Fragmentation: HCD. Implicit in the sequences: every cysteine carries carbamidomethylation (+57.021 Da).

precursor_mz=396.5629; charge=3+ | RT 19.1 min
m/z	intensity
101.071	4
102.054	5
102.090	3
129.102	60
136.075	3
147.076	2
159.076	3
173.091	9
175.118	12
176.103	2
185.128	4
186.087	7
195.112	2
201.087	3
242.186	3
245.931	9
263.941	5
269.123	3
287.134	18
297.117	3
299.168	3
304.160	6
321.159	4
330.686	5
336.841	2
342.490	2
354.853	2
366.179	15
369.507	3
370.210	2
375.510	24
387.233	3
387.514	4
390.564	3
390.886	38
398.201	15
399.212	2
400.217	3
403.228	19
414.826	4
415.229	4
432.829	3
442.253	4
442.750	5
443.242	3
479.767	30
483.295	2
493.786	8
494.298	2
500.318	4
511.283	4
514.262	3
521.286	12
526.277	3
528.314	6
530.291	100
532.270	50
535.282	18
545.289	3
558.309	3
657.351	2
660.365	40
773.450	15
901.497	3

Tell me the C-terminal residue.
R, arginine.

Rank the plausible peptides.
  KTGQIKEVER | confident

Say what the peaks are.
530.291  y9^2
532.270  y4
660.365  y5
390.886  parent-17^3
479.767  y8^2
403.228  y3
287.134  y2-17
398.201  b4-17
773.450  y6
175.118  y1
521.286  y9-18^2
186.087  int. GQ
528.314  b5
304.160  y2
330.686  y5^2
102.054  Imm-E
442.253  y7-18^2
511.283  b5-17
415.229  b4
500.318  a5
101.071  Imm-Q
514.262  y4-18
159.076  int. TG
387.233  a4
400.217  int. TGQI
299.168  int. GQI
242.186  int. IK

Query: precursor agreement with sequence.
The m/z should be 396.5629 in theory, so the error is -0.1 ppm.

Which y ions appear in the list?
y1, y2, y3, y4, y5, y6, y8 and y9.